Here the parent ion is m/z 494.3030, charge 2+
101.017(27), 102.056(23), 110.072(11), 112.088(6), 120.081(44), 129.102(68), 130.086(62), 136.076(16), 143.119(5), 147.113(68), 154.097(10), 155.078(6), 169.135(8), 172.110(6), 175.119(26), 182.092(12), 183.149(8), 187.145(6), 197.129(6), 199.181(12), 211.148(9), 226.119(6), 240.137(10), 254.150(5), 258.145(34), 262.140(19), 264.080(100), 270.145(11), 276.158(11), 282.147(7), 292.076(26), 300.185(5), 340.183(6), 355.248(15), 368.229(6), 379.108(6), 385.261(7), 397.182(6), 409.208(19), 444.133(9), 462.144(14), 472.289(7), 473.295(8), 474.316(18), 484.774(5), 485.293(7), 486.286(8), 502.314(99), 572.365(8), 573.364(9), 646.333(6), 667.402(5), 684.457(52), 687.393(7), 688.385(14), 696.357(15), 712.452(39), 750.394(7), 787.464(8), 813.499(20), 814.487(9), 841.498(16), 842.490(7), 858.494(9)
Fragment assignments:
y1+ +K: 147.113
y2+ +E: 276.158
y4+ +PL: 486.286
b3+ +RVV: 355.248
b4+ +F: 502.314
b5++ +P: 300.185
b6+ +L: 712.452
b7+ +E: 841.498
y1-H2O+: 129.102
y1-NH3+: 130.086
y2-H2O+: 258.145
y7-H2O+: 813.499
a4+: 474.316
a6+: 684.457
precursor-H2O++: 485.293
imm(E): 102.056
imm(R-NH3): 112.088
imm(F): 120.081
ID: RVVFPLEK - 99%
Molecular formula: C47H78N12O11
Calculated mass: 986.5913 Da
Error: +0.1 ppm
Matched intensity: 52%
Backbone bonds with an ion: 5 of 7
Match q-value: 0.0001

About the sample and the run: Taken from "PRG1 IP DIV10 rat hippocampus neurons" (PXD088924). The specimen is from Rattus norvegicus. Sample details: material: primary hippocampal neurons, immunoprecipitate; time: 10 days in vitro. Enzymatic digestion was performed using trypsin. MS used: Q Exactive HF-X. Where isotope peaks gave a fragment's charge, it was converted to its singly charged m/z.